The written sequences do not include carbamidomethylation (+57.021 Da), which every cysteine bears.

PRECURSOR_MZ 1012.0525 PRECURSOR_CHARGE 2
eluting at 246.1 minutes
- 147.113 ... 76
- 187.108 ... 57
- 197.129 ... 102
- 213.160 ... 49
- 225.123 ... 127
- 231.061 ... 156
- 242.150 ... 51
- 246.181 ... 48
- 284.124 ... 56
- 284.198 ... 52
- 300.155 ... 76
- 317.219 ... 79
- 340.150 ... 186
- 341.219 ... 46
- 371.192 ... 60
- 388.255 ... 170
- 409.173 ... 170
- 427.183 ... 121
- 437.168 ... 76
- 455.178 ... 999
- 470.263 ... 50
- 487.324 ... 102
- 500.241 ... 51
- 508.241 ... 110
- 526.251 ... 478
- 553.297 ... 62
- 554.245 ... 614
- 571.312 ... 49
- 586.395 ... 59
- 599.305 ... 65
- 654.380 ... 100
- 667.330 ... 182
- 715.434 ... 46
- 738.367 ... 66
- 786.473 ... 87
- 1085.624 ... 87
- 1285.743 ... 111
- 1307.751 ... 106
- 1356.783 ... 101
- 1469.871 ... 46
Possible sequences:
1. (-17.03)-QLDDVLASIDALAEVVAAVK: 0.99
Modifications: cyclisation to pyroglutamate on the N-terminus; Chemical formula: C90H151N21O31; Error: +1.0 ppm; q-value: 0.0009; Organism: Felis catus; Neutral mass: 2022.090 Da
Ion assignments: 455.18 [b4+]; 554.25 [b5+]; 526.25 [a5+]; 340.15 [b3+]; 667.33 [b6+]; 388.26 [y4+]; 231.06 [internal DD]; 225.12 [b2+]; 427.18 [a4+]; 1285.74 [y13+]; 197.13 [a2+]; 487.32 [y5+]; 1356.78 [y14+]; 786.47 [y8+]; 1085.62 [y11+]; 317.22 [y3+]; 147.11 [y1+]; 300.16 [internal IDA]; 437.17 [b4-H2O+]; 738.37 [b7+]; 371.19 [internal DALA]; 586.40 [y6+]; 284.20 [internal VLA]; 242.15 [internal VAA]; 213.16 [internal VL]; 246.18 [y2+]; 1469.87 [y15+]; 715.43 [y7+]; 341.22 [internal VVAA]

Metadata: Source organism: Felis catus. Experimental condition: material: brain tissue; health: healthy. Protein digestion was performed with trypsin. The instrument in this experiment was Q Exactive HF; ions were fragmented by HCD.